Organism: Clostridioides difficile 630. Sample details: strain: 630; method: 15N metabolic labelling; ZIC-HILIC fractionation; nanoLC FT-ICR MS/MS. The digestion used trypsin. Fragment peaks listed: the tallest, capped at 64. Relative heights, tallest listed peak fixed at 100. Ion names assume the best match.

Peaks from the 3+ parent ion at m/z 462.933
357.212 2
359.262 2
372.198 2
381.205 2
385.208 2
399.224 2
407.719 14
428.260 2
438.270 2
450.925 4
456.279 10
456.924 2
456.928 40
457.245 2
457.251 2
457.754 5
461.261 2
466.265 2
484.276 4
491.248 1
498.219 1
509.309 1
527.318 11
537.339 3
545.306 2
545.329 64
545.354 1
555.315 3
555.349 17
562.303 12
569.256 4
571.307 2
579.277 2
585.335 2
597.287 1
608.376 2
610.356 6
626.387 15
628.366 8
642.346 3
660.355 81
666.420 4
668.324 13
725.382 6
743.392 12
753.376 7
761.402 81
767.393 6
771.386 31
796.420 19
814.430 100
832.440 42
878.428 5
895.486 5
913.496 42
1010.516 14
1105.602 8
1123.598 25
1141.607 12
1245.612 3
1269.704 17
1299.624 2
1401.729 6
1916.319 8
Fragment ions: 359.262 y3 +IVK, 545.329 y5 +GE, 660.355 y6 +D, 761.402 y7 +T, 381.205 y7++, 832.440 y8 +A, 357.212 b3 +VKE, 456.279 b4 +V, 555.349 b5 +V, 626.387 b6 +A, 1141.607 b11, 571.307 b11++, 527.318 y5-H2O, 642.346 y6-H2O, 743.392 y7-H2O, 372.198 y7-H2O++, 814.430 y8-H2O, 407.719 y8-H2O++, 913.496 y9-H2O, 1269.704 y12-H2O, 438.270 b4-H2O, 537.339 b5-H2O, 608.376 b6-H2O, 1010.516 b10-H2O, 1123.598 b11-H2O, 562.303 b11-H2O++, 456.928 p-H2O+++, 399.224 internal EVVA
Top hit: VKEVVATDGEIVK [secure]
Modifications: none
Elemental formula: C61H107N15O21
Intensity explained: 77%
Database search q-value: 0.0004
Source protein: Small ribosomal subunit protein bS6 (rpsF, Q181R5)
Position in protein: 26-38
Species: Clostridioides difficile
Stretches of unproven order: V1-E3, G9-E10, V12-K13